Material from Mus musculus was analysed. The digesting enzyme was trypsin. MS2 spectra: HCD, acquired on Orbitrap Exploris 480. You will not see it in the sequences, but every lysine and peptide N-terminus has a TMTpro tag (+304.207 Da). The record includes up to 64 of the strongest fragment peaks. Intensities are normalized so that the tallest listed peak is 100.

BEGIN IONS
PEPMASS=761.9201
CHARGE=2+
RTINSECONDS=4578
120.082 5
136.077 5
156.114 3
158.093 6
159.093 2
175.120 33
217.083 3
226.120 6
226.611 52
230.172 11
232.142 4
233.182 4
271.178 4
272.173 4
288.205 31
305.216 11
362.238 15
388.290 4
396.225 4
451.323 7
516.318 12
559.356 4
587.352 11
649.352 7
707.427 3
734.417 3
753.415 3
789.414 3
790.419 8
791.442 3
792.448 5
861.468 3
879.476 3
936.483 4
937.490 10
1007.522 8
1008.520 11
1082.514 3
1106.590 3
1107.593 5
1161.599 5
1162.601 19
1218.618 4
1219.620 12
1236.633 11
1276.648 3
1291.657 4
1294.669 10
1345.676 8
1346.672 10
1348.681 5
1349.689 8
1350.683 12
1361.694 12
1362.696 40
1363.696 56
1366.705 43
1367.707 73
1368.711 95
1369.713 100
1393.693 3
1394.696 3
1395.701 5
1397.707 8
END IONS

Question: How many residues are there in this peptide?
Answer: 11 residues.

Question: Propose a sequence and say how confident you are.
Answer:
1. GPQFGSEVELR: 99%

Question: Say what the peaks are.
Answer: {"120.082": "imm F", "158.093": "y1-NH3", "175.120": "y1", "271.178": "y2-NH3", "288.205": "y2", "305.216": "whole tag", "362.238": "b1", "516.318": "y4", "559.356": "a3", "587.352": "b3", "734.417": "b4", "789.414": "y7", "791.442": "b5", "936.483": "y8", "1007.522": "b7", "1106.590": "b8", "1161.599": "y10"}

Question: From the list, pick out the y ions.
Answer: y1, y2, y4, y7, y8 and y10.